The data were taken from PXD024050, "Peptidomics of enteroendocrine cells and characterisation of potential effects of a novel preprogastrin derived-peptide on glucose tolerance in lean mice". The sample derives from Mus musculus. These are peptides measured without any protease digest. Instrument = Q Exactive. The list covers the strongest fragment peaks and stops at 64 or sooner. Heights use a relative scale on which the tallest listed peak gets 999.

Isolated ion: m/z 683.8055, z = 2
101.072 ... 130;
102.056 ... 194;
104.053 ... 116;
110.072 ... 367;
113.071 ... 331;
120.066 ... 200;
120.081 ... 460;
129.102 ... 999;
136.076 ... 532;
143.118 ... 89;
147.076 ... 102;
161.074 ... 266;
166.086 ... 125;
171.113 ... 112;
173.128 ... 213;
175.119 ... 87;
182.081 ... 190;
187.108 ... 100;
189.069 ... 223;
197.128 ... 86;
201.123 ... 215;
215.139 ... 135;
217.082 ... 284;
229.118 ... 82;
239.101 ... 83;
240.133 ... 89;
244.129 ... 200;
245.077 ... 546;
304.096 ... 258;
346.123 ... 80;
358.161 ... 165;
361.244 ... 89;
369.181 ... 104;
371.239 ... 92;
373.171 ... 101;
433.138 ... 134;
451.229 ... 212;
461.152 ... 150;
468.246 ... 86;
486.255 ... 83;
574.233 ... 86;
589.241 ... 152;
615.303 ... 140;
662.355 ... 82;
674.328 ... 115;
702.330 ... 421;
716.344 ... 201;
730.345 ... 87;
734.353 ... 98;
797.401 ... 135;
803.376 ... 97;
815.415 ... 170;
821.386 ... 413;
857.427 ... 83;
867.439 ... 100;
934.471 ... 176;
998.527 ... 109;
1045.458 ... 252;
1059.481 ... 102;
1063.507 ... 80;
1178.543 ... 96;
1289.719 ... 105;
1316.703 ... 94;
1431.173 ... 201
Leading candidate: GMDELSEEDKLT (high, 99%)
Molecular formula: C55H91N13O25S
Monoisotopic mass: 1365.5970 Da
Matched intensity: 29%
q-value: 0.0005
Protein: ATP synthase F(1) complex catalytic subunit beta, mitochondrial (Atp5f1b, P56480)
Explained peaks: 102.056 = y1-18 | 104.053 = imm M | 120.066 = y1 | 161.074 = a2 | 189.069 = b2 | 215.139 = y2-18 | 304.096 = b3 | 346.123 = int SEE | 358.161 = int DEL | 361.244 = y3 | 373.171 = int EDK | 433.138 = b4 | 461.152 = int SEED | 486.255 = int EDKL | 716.344 = y6-18 | 734.353 = y6 | 803.376 = y7-18 | 821.386 = y7 | 934.471 = y8 | 1063.507 = y9 | 1178.543 = y10